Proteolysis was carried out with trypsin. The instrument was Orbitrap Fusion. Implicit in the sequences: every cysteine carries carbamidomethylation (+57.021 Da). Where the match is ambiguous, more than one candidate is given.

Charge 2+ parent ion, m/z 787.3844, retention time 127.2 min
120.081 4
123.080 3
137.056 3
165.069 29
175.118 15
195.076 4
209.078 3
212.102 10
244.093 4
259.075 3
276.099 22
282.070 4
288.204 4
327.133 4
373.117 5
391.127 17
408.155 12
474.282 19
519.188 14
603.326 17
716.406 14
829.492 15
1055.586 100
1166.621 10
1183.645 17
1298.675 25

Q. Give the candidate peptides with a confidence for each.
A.
1. M[Oxidation]QDQPELLEWLR (99%)

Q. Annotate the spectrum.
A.
1055.586	y8
1298.675	y10
276.099	b2
474.282	y3
1183.645	y9
603.326	y4
391.127	b3
829.492	y6
175.118	y1
716.406	y5
519.188	b4
212.102	b2-CH4SO
1166.621	y9-NH3
373.117	b3-H2O
288.204	y2
244.093	int QD
259.075	b2-NH3

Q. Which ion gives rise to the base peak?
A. Ion y8 is the peak at m/z 1055.586: the last 8 residues (PELLEWLR), charge 1+.

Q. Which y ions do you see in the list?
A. y1, y2, y3, y4, y5, y6, y8, y9 and y10.

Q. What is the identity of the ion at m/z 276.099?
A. Ion b2 is the peak at m/z 276.099: the first 2 residues (MQ), charge 1+.